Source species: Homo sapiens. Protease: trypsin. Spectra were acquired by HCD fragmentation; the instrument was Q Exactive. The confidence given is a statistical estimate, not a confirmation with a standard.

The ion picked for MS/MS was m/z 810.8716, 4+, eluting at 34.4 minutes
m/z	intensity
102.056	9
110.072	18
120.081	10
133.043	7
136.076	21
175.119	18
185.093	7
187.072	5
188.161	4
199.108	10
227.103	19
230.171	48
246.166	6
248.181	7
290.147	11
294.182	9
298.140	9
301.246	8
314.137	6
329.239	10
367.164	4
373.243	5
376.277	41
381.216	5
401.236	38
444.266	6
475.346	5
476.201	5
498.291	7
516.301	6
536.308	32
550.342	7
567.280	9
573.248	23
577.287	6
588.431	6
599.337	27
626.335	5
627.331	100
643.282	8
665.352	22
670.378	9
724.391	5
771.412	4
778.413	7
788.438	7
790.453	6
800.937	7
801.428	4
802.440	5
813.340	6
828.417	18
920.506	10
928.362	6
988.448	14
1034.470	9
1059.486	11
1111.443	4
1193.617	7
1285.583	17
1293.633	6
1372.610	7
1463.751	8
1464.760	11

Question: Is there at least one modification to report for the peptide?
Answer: Reportable modification: yes; a TMT 6/10/11-plex tag on the N-terminus, carbamidomethylation on C21, carbamidomethylation on C24 and a TMT 6/10/11-plex tag on K25.

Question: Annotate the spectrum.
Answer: E immonium = 102.06; C(cam) immonium = 133.04; Y immonium = 136.08; int SP = 185.09; int GE = 187.07; int PE-28 = 199.11; int PE = 227.10; whole tag = 230.17; int PPV = 294.18; int PEA = 298.14; int SPE = 314.14; a2 = 373.24; y1 = 376.28; int PPVS = 381.22; b2 = 401.24; b3 = 498.29; y2 = 536.31; int PPVSGE = 567.28; a4 = 599.34; b4 = 627.33; y3 = 665.35; b5 = 724.39; y4 = 828.42; b7 = 920.51; y5 = 988.45; y6 = 1059.49; b10 = 1193.62; y8 = 1285.58; y9 = 1372.61

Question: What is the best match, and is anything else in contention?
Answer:
#1 [TMT6plex]-GNPEPPVSGEMDDNSLSPEAC[Carbamidomethyl]YEC[Carbamidomethyl]K[TMT6plex] [almost certain, 99%]

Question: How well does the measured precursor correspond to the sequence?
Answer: Theoretical m/z 810.8688; mass error +3.4 ppm.

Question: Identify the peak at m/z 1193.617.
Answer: For m/z 1193.617, the assignment is b10: the first 10 residues (GNPEPPVSGE), charge 1+.

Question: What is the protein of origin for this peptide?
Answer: Fibrillin-1 (FBN1, P35555), residues 2695 to 2719.

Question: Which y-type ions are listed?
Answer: y1, y2, y3, y4, y5, y6, y8 and y9.